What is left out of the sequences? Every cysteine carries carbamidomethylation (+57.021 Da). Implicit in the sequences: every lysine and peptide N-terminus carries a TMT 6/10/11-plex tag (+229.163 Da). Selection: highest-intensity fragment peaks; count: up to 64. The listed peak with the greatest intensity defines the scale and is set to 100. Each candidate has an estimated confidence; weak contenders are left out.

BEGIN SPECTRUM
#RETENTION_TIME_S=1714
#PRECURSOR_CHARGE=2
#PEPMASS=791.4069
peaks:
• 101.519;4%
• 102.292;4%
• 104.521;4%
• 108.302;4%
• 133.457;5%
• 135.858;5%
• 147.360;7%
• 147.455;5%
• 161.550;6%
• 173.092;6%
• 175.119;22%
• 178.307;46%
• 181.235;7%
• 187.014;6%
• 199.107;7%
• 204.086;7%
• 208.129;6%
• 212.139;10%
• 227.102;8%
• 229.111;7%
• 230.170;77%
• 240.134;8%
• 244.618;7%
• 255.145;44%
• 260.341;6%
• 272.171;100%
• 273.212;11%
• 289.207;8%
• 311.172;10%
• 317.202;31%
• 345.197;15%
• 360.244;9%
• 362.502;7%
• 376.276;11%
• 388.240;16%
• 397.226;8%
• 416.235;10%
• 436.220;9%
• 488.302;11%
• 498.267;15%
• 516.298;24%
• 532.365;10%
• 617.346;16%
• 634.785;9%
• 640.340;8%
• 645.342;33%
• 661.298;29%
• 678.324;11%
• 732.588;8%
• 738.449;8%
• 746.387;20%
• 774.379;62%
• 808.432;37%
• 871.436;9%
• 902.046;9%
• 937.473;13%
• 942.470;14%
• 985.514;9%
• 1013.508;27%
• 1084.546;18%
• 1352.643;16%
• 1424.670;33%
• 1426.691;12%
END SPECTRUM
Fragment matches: y1 (175.119) | internal EP-CO (199.107) | internal EP (227.102) | cleaved tag (230.170) | internal PAA (240.134) | y2-NH3 (255.145) | y2 (272.171) | a1 (289.207) | internal PAAA (311.172) | b1 (317.202) | a2 (360.244) | b2 (388.240) | a3 (488.302) | y4 (498.267) | b3 (516.298) | a4 (617.346) | y6 (640.340) | b4 (645.342) | a5 (746.387) | b5 (774.379) | y8 (808.432) | b6 (871.436) | y9 (937.473) | b7 (942.470) | a8 (985.514) | b8 (1013.508) | b9 (1084.546)
Top candidate: SAQEEPAAAPEPR
Estimated confidence: near certain
Alternatives: none in contention
Modifications: only the fixed ones | Molecular formula: C64[13C]4H109N18[15N]O24 | Calculated mass: 1580.7997 Da | Error: -0.3 ppm | Matched intensity: 64% | Cleavages seen: 11 of 12 | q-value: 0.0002 | Species: Mus musculus | Peptide ends: one end was not made by the enzyme

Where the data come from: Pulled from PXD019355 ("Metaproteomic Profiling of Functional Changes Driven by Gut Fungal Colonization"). The sample material stems from Mus musculus. The sample: material: jejunal tissue. Proteins were cut into peptides with trypsin. Spectra were recorded on Orbitrap Fusion Lumos using HCD fragmentation.